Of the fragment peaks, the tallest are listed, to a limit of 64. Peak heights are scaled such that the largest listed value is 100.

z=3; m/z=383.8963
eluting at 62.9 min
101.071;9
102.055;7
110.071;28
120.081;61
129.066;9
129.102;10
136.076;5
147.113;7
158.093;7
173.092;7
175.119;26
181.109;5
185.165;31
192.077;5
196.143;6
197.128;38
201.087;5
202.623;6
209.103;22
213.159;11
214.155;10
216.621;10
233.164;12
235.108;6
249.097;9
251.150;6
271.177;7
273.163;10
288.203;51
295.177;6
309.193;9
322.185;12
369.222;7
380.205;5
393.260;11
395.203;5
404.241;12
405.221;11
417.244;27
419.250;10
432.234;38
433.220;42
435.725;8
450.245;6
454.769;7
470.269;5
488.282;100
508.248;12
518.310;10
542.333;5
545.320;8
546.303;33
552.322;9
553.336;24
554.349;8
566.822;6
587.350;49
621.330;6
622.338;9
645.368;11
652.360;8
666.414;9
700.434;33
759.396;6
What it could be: {"QIAHLVAELR": "high"}
Modified residues: none
Elemental formula: C51H88N16O14
Calculated mass: 1148.6666 Da
Error: +0.4 ppm
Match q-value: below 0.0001
Measured neutral mass: 1148.667 Da
Stretches of unproven order: Q1-I2
Ions assigned: 101.071 -> a1, 102.055 -> imm. E, 110.071 -> imm. H, 158.093 -> y1-NH3, 173.092 -> internal AE-CO, 175.119 -> y1, 181.109 -> internal AH-CO, 185.165 -> internal LV-CO, 201.087 -> internal AE, 209.103 -> internal AH, 213.159 -> internal LV, 214.155 -> a2, 216.621 -> b4-H2O^2, 251.150 -> internal HL, 271.177 -> y2-NH3, 273.163 -> b5-H2O^2, 288.203 -> y2, 295.177 -> b3-H2O, 322.185 -> internal IAH, 417.244 -> y3, 419.250 -> y7^2, 432.234 -> b4-H2O, 433.220 -> b4-NH3, 450.245 -> b4, 454.769 -> y8^2, 470.269 -> y4-H2O, 488.282 -> y4, 545.320 -> b5-H2O, 546.303 -> b5-NH3, 587.350 -> y5, 645.368 -> b6-NH3, 700.434 -> y6

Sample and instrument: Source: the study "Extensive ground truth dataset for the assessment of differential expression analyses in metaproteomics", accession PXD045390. Peptides were produced with trypsin as the protease. Instrument = Orbitrap Exploris 480; fragmentation = HCD.